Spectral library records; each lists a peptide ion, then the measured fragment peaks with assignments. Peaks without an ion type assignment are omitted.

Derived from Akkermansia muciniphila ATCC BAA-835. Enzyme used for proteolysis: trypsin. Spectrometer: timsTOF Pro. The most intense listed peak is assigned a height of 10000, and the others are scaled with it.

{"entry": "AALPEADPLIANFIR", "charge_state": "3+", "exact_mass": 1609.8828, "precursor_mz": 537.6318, "Mz": [211.142,413.165,435.270,472.286,510.220,549.311,620.348,623.300,650.312,668.324,716.410,733.432,765.379,846.513,878.459,943.568,1355.726], "rel": [324,4717,782,341,1271,3259,10000,3000,341,1976,941,6489,675,734,1174,1610,3530], "label": ["internal LP","internal PEAD","y3","y8(2+)","internal PEADP","y4","y5","internal PEADPL","b7-H2O","b7","y6-NH3","y6","b8","y7","b9","y8","y12"]}
Estimated confidence: 0.99

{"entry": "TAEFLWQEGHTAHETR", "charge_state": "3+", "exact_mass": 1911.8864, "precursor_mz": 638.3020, "Mz": [276.166,302.135,348.154,405.208,421.206,431.190,449.200,534.289,542.265,544.279,562.287,574.267,613.304,667.801,714.352,851.408,908.434,1037.473,1147.521,1165.532,1351.610,1464.690,1611.763,1722.795,1740.807,1793.821,1811.840,1912.890], "rel": [417,1433,195,231,201,195,928,529,537,217,1099,1223,690,662,991,509,953,1536,2059,2793,9287,7124,7509,3103,10000,374,1796,9609], "label": ["y2","b3","internal AEF","y3","a4","b4-H2O","b4","a5","y4","b5-H2O","b5","y10-H2O(2+)","y5","y11-NH3(2+)","y6","y7","y8","y9","y10-H2O","y10","y11","y12","y13","y14-H2O","y14","y15-H2O","y15","prec"]}
Estimated confidence: 0.99

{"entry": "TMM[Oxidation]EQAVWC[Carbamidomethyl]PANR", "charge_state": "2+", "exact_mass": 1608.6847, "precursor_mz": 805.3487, "Mz": [457.251,509.170,617.281,620.211,637.227,680.270,689.304,690.257,708.269,773.348,803.359,902.425,973.466,993.421,1153.453,1609.688], "rel": [3015,428,2869,328,441,374,374,294,2427,745,3040,1846,1794,526,354,10000], "label": ["y4","b4","y5","b5-NH3","b5","a6","y11(2+)","b6-H2O","b6","prec-CH4SO(2+)","y6","y7","y8","b8","b9","prec"]}
Estimated confidence: 0.95